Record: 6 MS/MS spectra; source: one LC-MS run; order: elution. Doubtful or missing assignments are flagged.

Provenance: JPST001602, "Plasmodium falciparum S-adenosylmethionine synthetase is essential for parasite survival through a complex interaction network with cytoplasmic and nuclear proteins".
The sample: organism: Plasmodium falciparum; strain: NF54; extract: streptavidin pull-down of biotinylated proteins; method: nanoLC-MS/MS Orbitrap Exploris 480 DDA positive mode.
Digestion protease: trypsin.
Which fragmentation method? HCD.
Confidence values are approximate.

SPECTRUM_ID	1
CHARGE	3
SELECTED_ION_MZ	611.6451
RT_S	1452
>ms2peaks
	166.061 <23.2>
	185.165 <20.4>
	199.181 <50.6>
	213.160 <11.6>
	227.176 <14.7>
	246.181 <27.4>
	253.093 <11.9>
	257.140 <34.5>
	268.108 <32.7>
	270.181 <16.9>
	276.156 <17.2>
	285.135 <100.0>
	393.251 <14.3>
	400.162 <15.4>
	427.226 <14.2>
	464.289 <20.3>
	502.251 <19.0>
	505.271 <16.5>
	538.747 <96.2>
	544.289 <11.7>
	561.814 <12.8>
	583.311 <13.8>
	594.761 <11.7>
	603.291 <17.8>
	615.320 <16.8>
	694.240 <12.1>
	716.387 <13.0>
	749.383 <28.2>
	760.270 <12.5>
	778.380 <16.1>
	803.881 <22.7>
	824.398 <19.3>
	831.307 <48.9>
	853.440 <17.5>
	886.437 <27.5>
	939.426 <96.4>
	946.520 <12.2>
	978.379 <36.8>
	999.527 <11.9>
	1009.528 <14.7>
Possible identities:
* LLDSGGQYLHGTTDVTR, probability 85%
* none of these, probability 15%
Identified fragments: 749.383: y7+; 886.437: y8+; 999.527: y9+; 803.881: y15++; 227.176: b2+; 199.181: a2+

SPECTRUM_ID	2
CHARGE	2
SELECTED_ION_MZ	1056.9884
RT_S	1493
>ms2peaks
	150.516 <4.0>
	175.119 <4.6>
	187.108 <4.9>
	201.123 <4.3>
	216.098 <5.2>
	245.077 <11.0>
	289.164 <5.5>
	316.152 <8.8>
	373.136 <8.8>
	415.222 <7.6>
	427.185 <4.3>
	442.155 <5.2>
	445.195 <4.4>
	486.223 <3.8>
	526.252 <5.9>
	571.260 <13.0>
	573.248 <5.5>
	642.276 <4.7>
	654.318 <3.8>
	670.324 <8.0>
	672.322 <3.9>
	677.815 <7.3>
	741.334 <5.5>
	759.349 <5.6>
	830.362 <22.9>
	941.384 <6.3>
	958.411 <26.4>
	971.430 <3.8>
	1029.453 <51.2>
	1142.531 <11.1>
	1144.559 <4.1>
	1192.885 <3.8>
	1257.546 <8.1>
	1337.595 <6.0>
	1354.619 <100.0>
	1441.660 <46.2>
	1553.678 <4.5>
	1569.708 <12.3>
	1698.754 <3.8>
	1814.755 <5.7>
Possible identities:
* VSIDEQSPDIAQC[+57.0215]VH[+15.9949]ENR, probability 75%
* none of these, probability 25%
Identified fragments: 175.119: y1+; 289.164: y2+; 571.260: y4+; 670.324: y5+; 830.362: y6+; 958.411: y7+; 1029.453: y8+; 1142.531: y9+; 1257.546: y10+; 1354.619: y11+; 677.815: y11++; 1441.660: y12+; 1569.708: y13+; 1698.754: y14+; 187.108: b2+; 415.222: b4+; 672.322: b6+; 759.349: b7+; 971.430: b9+; 941.384: y7-NH3+; 1337.595: y11-NH3+; 526.252: b5-H2O+; 654.318: b6-H2O+; 741.334: b7-H2O+; 201.123: internal-SI; 216.098: internal-QS; 245.077: internal-DE; 316.152: internal-SID; 373.136: internal-DEQ; 445.195: internal-SIDE; 486.223: internal-IDEQ

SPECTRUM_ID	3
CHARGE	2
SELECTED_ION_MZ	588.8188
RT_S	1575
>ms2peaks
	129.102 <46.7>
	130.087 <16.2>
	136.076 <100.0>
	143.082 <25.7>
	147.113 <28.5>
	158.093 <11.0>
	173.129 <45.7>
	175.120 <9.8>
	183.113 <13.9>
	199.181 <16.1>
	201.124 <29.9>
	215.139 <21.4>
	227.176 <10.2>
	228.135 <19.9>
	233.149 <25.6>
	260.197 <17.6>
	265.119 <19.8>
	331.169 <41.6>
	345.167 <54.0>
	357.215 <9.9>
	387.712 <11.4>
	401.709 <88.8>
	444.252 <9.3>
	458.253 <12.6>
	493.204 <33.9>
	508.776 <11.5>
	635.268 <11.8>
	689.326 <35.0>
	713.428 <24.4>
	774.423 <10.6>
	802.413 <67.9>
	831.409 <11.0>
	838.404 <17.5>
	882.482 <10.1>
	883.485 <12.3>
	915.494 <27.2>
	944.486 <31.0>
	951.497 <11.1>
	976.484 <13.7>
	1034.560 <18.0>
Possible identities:
* AAPEEHPVLLT, probability 50%
* none of these, probability 50%
Identified fragments: 233.149: y2+; 1034.560: y9+; 143.082: b2+; 635.268: b6+; 831.409: b8+; 944.486: b9+; 215.139: y2-H2O+; 508.776: y9-H2O++

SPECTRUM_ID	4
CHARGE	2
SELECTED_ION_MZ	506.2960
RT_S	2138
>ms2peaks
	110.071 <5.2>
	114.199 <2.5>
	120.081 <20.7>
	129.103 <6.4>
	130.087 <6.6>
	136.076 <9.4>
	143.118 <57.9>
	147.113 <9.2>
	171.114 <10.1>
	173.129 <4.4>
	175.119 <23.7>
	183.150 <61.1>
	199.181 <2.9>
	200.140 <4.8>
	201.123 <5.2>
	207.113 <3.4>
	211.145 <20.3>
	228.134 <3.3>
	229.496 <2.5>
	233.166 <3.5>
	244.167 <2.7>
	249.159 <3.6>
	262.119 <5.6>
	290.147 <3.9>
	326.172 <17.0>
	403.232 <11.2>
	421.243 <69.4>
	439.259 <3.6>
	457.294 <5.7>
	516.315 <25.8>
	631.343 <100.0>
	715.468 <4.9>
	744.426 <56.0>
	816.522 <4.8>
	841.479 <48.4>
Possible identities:
* GIPLDLLDR, probability 85%
* GIPIDLLDR, probability 15%
Identified fragments for the first candidate: 175.119: y1+; 290.147: y2+; 403.232: y3+; 516.315: y4+; 631.343: y5+; 744.426: y6+; 841.479: y7+; 421.243: y7++; 171.114: b2+; 143.118: a2+; 183.150: internal-IP-CO; 211.145: internal-IP; 326.172: internal-PLD; 439.259: internal-IPLD

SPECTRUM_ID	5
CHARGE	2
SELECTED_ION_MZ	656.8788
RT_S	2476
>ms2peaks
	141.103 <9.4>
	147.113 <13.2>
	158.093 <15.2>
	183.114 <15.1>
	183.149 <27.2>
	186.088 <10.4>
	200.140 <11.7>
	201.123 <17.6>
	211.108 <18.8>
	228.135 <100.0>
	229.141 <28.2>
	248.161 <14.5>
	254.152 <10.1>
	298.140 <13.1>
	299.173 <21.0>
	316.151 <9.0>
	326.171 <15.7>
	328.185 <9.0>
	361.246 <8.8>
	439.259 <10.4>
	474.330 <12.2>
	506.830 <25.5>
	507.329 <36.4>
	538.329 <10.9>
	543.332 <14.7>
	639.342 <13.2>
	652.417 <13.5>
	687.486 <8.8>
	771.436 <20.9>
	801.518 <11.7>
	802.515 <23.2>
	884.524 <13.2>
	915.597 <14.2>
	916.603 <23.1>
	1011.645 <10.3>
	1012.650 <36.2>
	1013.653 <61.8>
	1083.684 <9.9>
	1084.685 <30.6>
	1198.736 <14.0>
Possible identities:
* DLSLIDLPGITR, probability 80%
* none of these, probability 20%
Identified fragments: 543.332: y5+; 771.436: y7+; 884.524: y8+; 316.151: b3+; 158.093: y1-NH3+; 211.108: b2-H2O+; 298.140: b3-H2O+; 639.342: b6-H2O+; 201.123: a2+

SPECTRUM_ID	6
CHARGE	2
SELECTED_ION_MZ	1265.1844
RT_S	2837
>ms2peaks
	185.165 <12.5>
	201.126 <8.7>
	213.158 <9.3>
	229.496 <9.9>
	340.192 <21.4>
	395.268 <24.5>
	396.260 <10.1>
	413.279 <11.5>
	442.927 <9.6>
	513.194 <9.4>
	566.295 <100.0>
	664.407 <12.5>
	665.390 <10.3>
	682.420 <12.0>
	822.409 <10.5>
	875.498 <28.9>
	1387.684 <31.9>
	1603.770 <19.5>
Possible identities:
* VLLSISSLLTDPNADDPLVPEIAH, probability 90%
Identified fragments: 340.192: y3+; 566.295: y5+; 875.498: y8+; 1387.684: y13+; 1603.770: y15+; 213.158: b2+; 413.279: b4+; 395.268: b4-H2O+; 682.420: b7-H2O+; 185.165: a2+; 513.194: internal-PNADD